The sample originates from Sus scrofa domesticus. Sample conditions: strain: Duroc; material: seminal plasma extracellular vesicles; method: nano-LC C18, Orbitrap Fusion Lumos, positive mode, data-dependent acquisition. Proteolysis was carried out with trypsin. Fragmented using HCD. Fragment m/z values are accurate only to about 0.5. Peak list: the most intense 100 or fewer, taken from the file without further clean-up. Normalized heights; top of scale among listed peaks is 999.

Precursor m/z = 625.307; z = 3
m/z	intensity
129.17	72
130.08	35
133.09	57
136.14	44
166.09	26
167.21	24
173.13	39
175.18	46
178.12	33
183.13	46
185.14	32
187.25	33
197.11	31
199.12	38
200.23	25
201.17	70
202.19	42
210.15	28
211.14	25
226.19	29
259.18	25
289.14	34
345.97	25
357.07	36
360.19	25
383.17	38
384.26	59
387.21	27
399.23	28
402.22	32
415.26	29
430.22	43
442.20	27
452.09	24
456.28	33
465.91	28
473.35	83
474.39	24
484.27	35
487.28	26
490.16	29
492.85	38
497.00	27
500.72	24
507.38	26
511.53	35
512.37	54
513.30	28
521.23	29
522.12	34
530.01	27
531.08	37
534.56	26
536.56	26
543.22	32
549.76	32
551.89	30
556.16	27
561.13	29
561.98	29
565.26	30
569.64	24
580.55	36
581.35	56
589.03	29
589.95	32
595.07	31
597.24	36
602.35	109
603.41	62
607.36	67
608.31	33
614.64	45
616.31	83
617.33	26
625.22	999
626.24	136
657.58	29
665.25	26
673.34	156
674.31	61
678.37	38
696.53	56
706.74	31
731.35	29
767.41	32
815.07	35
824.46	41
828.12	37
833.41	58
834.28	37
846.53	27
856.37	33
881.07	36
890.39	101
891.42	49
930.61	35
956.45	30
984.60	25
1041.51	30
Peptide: LLREPSC[Carbamidomethyl]QGC[Carbamidomethyl]AEALNR (prob. 99%)
Mods: carbamidomethylation on C7 and carbamidomethylation on C10; Formula: C75H128N26O26S2; Theoretical neutral mass: 1872.8935 Da; Matched intensity: 25%; Backbone bonds with an ion: 12 of 15; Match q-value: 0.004; Precursor neutral mass: 1872.899 Da; Termini: one end was not made by the enzyme; Order not shown by the fragments: R3-E4, P5-S6, C7-Q8
Peak identities:
mz,ion
175.18,y1
289.14,y2
384.26,y3-H2O
402.22,y3
456.28,y4-NH3
473.35,y4
474.39,y4 iso1
492.85,b8²⁺
512.37,b4
521.23,b9²⁺
589.95,y10²⁺
602.35,y5
673.34,y6
674.31,y6 iso1
696.53,b6
824.46,y14²⁺
833.41,y7
834.28,y7 iso1
881.07,y15²⁺
890.39,y8
891.42,y8 iso1
984.60,b8
1041.51,b9